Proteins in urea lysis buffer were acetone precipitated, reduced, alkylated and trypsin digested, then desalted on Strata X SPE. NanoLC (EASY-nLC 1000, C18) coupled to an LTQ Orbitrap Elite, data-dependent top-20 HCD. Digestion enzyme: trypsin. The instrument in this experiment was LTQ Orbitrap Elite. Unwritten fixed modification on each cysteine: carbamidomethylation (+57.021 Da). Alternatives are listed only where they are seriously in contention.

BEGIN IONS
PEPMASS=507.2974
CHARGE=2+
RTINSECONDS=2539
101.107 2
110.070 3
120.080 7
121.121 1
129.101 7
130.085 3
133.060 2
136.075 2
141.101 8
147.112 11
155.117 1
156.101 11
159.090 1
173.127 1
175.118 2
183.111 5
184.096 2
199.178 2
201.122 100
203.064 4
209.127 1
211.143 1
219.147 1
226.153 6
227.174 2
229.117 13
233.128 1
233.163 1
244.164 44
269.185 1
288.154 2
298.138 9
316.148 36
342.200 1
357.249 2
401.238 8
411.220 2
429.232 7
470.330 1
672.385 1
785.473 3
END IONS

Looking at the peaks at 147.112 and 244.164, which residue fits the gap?
The spacing of 97.052 matches proline (P), whose residue mass is 97.053.

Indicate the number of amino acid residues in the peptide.
9 amino acid residues.

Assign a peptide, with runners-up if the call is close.
  DILSDLIPK | 0.99

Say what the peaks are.
- 101.107: K immonium
- 129.101: y1-18
- 130.085: y1-17
- 147.112: y1
- 199.178: int(IL-28)
- 201.122: a2
- 203.064: int(SD)
- 211.143: int(IP)
- 226.153: y2-18
- 227.174: int(IL)
- 229.117: b2
- 244.164: y2
- 298.138: int(LSD-18)
- 316.148: int(LSD)
- 342.200: b3
- 357.249: y3
- 401.238: a4
- 411.220: b4-18
- 429.232: b4
- 470.330: y4
- 672.385: y6
- 785.473: y7

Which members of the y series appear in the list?
y1, y2, y3, y4, y6 and y7.

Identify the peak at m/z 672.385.
The peak at m/z 672.385 is y6: the last 6 residues (SDLIPK), charge 1+.